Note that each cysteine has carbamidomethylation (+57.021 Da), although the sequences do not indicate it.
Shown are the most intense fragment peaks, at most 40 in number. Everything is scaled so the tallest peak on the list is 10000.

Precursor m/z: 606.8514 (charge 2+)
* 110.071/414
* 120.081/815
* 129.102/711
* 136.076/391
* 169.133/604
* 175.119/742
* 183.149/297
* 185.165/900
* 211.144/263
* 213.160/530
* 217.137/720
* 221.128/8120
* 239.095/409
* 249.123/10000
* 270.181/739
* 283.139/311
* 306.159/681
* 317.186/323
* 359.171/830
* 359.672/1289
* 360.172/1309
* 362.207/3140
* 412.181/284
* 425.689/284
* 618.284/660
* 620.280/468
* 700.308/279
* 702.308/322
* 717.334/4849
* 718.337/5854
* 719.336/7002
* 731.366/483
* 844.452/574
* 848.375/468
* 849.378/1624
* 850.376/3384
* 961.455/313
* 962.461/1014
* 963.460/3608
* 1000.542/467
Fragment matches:
- y6, 618.28
- y7 +L, 731.37
- y8 +L, 844.45
- y10 +GV, 1000.54
- b2 +VL, 213.16
- b3 +G, 270.18
- y1-H2O, 129.10
- a2, 185.17
Rank 1: VLGVLLGQNDGK
Confidence: 90%
Error: +0.7 ppm
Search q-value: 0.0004
Protein match: 26S proteasome regulatory complex, subunit RPN8/PSMD7 (A0A0F7SF86)
Residues: 41-52
Organism: Phaffia rhodozyma
Measured neutral mass: 1211.688 Da
Order taken from the database: V1-L2, G7-K12
Likely co-fragmented peptide: TFIMPGQEMR/2 at m/z 605.29, with y1 175.12, b2 249.12, y2 306.16, b3 362.21, y5 620.28, y6 717.33, y7 848.38, y8 961.46

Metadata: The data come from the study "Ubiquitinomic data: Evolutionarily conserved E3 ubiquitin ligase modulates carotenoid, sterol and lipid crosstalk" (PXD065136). Species sampled: Phaffia rhodozyma. Conditions of this sample: strain: CBS 6938; material: cells; time: 12 h culture; extract: K-ε-GG ubiquitin remnant peptide enrichment. The peptides come from proteins digested with trypsin. Spectra were acquired by HCD fragmentation; the instrument was Q Exactive HF-X.